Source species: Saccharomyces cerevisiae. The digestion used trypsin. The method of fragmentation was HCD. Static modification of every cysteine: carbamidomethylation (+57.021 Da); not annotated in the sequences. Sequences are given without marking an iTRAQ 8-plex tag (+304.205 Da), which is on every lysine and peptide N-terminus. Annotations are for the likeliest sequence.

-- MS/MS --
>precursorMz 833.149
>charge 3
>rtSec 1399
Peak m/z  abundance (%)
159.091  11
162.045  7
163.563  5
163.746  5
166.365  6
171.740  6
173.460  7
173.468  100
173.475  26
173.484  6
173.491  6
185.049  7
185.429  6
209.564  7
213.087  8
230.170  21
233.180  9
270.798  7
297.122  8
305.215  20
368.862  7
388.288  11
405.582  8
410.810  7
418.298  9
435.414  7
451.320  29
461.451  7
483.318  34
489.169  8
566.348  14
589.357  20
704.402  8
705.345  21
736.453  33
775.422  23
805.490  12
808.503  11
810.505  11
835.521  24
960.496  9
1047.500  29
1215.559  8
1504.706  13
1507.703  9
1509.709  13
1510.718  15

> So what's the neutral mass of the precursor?
Take the m/z, subtract 1.00728, multiply what remains by 3, and you get 2496.425 Da.

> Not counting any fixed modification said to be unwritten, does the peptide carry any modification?
No.

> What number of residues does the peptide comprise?
Residue count: 14.

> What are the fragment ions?
451.320: y1 +K | 566.348: y2 +D | 736.453: y4 +GL | 835.521: y5 +V | 418.298: b1 +I | 483.318: b3(2+) +KD | 589.357: b5(2+) +PD | 775.422: b8(2+) +EEN | 305.215: cleaved tag

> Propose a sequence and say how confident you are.
IKDPDEENIVGLDK (prob. 0.99)

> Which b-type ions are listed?
b1, b3, b5 and b8.

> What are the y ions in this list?
y1, y2, y4 and y5.